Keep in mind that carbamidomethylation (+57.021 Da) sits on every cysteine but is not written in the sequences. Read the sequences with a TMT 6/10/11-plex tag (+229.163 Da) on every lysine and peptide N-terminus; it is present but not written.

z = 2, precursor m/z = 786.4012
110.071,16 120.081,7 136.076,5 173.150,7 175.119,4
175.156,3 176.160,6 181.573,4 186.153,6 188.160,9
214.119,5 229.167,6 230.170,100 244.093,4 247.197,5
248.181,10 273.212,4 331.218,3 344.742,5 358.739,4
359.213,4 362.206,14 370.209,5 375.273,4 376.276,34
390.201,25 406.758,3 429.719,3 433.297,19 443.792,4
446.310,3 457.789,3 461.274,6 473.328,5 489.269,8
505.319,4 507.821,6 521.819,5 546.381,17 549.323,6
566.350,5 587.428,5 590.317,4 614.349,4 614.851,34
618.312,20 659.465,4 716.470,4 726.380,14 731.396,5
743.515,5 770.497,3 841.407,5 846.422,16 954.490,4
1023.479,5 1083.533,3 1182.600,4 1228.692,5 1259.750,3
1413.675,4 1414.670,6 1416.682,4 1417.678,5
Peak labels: 376.276 (y1), 566.350 (y2), 726.380 (y3), 841.407 (y4), 954.490 (y5), 1083.533 (y6), 1182.600 (y7), 390.201 (b1), 489.269 (b2), 618.312 (b3), 731.396 (b4), 846.422 (b5), 549.323 (y2-NH3), 362.206 (a1), 461.274 (a2), 590.317 (a3), 230.170 (intact tag)
Top candidate: CVELDCW(kyn)K
Estimated probability: 90%
Modified residues: oxidation to kynurenine on W7
Bonds covered: 7 of 7
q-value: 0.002
Measured neutral mass: 1570.788 Da
Order not shown by the fragments: none

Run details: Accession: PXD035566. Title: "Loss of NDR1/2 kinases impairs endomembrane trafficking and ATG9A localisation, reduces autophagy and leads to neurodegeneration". Organism of origin: Mus musculus. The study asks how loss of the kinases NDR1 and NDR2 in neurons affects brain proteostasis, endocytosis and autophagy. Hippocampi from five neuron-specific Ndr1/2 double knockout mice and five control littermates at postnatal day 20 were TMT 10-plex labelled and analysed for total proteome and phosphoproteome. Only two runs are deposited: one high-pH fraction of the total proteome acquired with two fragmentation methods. The sample: strain: C57BL/6J background; material: hippocampus; time: postnatal day 20; extract: total proteome (phospho-enrichment flow-through), high-pH reversed-phase fraction; tmt mix: 5 control and 5 Ndr1/2 double knockout hippocampi; fraction: high-pH fraction 4. Digestion protease: trypsin. Spectra were recorded on Orbitrap Eclipse using HCD fragmentation.